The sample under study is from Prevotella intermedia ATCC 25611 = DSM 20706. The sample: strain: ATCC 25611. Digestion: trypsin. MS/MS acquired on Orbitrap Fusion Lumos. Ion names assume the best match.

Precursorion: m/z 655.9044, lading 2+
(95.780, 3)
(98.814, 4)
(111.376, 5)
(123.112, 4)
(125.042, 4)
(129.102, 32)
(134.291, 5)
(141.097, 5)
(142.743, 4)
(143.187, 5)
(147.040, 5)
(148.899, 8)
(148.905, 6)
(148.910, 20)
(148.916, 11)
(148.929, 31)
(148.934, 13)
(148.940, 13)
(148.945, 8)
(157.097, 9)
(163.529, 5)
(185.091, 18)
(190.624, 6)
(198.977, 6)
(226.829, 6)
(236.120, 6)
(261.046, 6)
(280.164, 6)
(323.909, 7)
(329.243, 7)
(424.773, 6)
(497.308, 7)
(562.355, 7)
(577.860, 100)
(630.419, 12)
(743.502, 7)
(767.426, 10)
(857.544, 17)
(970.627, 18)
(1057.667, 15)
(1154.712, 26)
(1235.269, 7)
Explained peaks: 630.42 (y5); 743.50 (y6 +L); 857.54 (y7 +N); 970.63 (y8 +I); 1057.67 (y9 +S); 1154.71 (y10 +P); 577.86 (y10^2+); 157.10 (b2 +GV); 129.10 (a2); 185.09 (int PS)
Match: GVPSINLIEIKK
P(correct): 99%
Next best: none
Modifications: none
Molecular formula: C60H107N15O17
Bond coverage: 6 of 11
Measured neutral mass: 1309.794 Da
Residues the ladder does not order: G1-V2, I8-K12